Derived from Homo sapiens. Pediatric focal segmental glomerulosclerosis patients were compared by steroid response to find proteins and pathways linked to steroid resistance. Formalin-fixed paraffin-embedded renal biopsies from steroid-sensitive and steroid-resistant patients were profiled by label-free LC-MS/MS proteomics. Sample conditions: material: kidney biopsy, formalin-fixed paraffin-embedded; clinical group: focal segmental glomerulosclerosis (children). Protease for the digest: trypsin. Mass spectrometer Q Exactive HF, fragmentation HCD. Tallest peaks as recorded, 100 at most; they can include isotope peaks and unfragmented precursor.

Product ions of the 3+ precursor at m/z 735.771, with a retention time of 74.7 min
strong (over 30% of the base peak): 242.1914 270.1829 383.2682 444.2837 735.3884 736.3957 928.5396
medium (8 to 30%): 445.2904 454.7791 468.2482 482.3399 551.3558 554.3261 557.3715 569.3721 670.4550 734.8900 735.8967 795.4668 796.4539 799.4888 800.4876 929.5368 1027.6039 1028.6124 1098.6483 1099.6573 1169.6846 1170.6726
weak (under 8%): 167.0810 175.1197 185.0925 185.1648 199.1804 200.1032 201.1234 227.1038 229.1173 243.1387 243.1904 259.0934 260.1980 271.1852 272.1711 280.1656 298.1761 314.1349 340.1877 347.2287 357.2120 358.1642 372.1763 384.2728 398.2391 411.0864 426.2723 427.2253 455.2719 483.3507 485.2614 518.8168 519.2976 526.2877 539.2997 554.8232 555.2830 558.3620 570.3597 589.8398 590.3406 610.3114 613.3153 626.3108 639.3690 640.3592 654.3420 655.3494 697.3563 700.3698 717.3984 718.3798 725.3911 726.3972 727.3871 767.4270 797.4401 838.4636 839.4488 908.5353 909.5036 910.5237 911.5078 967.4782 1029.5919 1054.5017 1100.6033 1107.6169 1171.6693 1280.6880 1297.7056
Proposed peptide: (cam)-VLLVSPELQAAVEEILPSLK, 75%
Fragment ions: 444.2837 = y4, 270.1829 = b2, 383.2682 = b3, 242.1914 = a2, 928.5396 = y8, 482.3399 = b4, 795.4668 = b7, 1027.6039 = y9, 569.3721 = b5, 557.3715 = y5, 799.4888 = y7, 1098.6483 = y10, 445.2904 = y4 iso1, 1169.6846 = y11, 929.5368 = y8 iso1, 1028.6124 = y9 iso1, 670.4550 = y6, 1099.6573 = y10 iso1, 551.3558 = b5-H2O, 800.4876 = y7 iso1, 468.2482 = PELQ internal, 384.2728 = b3 iso1, 227.1038 = PE internal, 229.1173 = VE internal, 426.2723 = y4-H2O, 910.5237 = y8-H2O, 358.1642 = VEE internal, 259.0934 = EE internal, 260.1980 = y2, 280.1656 = LPS-H2O internal, 340.1877 = PEL internal, 372.1763 = EEI internal, 347.2287 = y3, 201.1234 = SL internal, 314.1349 = SPE internal, 298.1761 = LPS internal, 271.1852 = b2 iso1, 485.2614 = EEIL internal, 200.1032 = QA internal, 185.0925 = SP internal, 167.0810 = SP-H2O internal, 911.5078 = y8-NH3